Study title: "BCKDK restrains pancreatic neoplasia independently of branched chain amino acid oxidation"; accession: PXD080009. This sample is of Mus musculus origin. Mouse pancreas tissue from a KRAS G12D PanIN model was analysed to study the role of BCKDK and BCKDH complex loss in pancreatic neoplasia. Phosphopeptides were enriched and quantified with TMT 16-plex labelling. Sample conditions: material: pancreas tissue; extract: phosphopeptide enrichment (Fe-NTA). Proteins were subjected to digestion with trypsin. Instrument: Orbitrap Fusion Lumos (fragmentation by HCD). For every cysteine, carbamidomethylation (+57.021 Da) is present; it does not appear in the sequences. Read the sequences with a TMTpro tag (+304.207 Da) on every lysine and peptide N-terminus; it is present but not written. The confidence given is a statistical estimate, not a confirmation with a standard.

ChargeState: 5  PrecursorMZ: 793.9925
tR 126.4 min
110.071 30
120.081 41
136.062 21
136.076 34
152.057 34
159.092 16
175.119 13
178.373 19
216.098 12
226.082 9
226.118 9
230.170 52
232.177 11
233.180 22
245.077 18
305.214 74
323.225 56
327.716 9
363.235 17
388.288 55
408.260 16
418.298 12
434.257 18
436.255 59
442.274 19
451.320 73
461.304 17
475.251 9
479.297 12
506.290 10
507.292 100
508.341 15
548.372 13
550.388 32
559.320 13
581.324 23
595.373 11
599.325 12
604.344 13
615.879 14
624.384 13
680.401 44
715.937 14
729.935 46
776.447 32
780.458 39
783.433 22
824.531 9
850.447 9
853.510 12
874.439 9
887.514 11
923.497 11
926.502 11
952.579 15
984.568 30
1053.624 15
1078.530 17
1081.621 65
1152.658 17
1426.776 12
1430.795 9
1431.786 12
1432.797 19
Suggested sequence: HLVAVEEDAES(+79.97)EDEDEEDVKLLGMSGK
Posterior probability: 0.90
Alternatives: nothing close
Modified residues: phosphorylation on S11
Error: -1.5 ppm
Share of listed intensity explained: 19%
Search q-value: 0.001
Protein match: Nucleophosmin (Npm1, Q61937)
Measured neutral mass: 3964.926 Da
Specificity: one end was not made by the enzyme
Residues the ladder does not order: L2-V3, E6-D8, A9-L22, G23-M24
Fragment assignments:
305.214 → whole tag
451.320 → y1
110.071 → imm. H
783.433 → y5
442.274 → b1
363.235 → b4²⁺
508.341 → y2
599.325 → b8²⁺
595.373 → y3
824.531 → b5
327.716 → b3²⁺